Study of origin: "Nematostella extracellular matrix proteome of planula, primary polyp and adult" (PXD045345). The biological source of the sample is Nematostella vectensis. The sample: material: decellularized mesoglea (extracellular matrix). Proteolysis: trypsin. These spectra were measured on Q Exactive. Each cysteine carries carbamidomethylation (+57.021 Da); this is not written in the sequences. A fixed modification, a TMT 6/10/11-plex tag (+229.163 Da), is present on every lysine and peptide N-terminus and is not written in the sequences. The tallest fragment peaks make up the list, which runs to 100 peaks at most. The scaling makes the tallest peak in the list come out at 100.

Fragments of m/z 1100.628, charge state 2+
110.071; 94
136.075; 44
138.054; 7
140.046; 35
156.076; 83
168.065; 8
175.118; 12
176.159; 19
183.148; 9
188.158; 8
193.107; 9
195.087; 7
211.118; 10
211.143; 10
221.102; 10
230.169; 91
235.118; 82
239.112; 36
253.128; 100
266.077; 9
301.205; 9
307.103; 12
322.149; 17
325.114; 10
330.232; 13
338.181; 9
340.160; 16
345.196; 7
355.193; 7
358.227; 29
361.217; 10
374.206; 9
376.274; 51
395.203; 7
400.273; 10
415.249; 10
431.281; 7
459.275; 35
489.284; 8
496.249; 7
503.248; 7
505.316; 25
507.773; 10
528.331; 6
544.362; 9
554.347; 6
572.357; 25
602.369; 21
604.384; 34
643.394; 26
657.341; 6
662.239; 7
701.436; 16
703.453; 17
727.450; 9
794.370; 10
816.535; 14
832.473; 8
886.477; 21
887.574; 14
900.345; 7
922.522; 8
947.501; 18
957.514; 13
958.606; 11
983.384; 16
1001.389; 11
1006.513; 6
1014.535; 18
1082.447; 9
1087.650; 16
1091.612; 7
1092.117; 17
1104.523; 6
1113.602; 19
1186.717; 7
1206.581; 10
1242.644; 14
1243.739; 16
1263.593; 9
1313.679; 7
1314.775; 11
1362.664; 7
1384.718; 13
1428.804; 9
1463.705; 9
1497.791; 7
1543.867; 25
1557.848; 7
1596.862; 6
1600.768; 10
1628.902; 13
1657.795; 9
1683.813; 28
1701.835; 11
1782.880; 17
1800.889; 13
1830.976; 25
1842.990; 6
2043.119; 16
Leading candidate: QTIAENAGVEAALVVEK [0.99]
Formula: C91[13C]8H168N22[15N]2O31; Explained intensity: 35%; Cleavages seen: 15 of 16; Protein match: Heat shock protein 60 (NEMVEDRAFT_v1g178049, A7RHS7); Taxon: Nematostella vectensis; Observed mass: 2199.241 Da
Fragment matches:
230.169	tag ion
330.232	a(1)
358.227	b(1)
376.274	y(1)
431.281	a(2)
459.275	b(2)
505.316	y(2)
544.362	a(3)
554.347	b(3)-H2O
572.357	b(3)
604.384	y(3)
643.394	b(4)
703.453	y(4)
816.535	y(5)
886.477	b(6)
887.574	y(6)
957.514	b(7)
958.606	y(7)
1014.535	b(8)
1087.650	y(8)
1091.612	parent-H2O^2+
1092.117	parent-NH3^2+
1113.602	b(9)
1186.717	y(9)
1242.644	b(10)
1243.739	y(10)
1313.679	b(11)
1314.775	y(11)
1384.718	b(12)
1497.791	b(13)
1557.848	y(13)
1596.862	b(14)
1628.902	y(14)